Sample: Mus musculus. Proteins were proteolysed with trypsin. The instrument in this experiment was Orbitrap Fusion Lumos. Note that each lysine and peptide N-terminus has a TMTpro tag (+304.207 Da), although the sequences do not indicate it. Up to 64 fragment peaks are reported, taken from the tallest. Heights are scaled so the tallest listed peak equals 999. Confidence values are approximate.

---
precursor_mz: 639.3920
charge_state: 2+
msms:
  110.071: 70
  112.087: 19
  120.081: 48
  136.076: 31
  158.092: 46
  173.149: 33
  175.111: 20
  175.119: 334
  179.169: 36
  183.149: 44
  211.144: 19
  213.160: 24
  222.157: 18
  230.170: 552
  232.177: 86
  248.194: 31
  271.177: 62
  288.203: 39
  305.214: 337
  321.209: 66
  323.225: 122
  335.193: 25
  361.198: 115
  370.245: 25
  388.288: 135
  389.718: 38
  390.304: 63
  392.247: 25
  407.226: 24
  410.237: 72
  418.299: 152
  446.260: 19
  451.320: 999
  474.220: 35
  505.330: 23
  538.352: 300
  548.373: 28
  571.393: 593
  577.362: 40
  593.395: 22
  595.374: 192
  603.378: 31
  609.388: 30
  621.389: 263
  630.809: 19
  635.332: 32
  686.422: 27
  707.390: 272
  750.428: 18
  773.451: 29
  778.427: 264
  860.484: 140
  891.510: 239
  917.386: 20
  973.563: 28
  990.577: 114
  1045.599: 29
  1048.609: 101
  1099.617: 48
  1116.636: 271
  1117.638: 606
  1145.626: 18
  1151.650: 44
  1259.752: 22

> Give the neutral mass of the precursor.
Evaluating 2 × (m/z − 1.00728) gives 1276.769 Da.

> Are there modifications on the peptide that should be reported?
No modification to report.

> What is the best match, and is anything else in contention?
LSSDALVLR (near certain, 99%)

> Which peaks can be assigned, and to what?
175.119 is y(1), 288.203 is y(2), 571.393 is y(5), 686.422 is y(6), 773.451 is y(7), 860.484 is y(8), 418.299 is b(1), 505.330 is b(2), 707.390 is b(4), 778.427 is b(5), 891.510 is b(6), 990.577 is b(7), 158.092 is y(1)-NH3, 271.177 is y(2)-NH3, 370.245 is y(3)-NH3, 390.304 is a(1), 750.428 is a(5), 112.087 is imm R-NH3, 305.214 is whole tag

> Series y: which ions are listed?
y1, y2, y5, y6, y7 and y8.

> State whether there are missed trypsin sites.
None present.

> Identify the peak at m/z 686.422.
At m/z 686.422 the ion is y(6), which denotes the last 6 residues (DALVLR), charge 1+.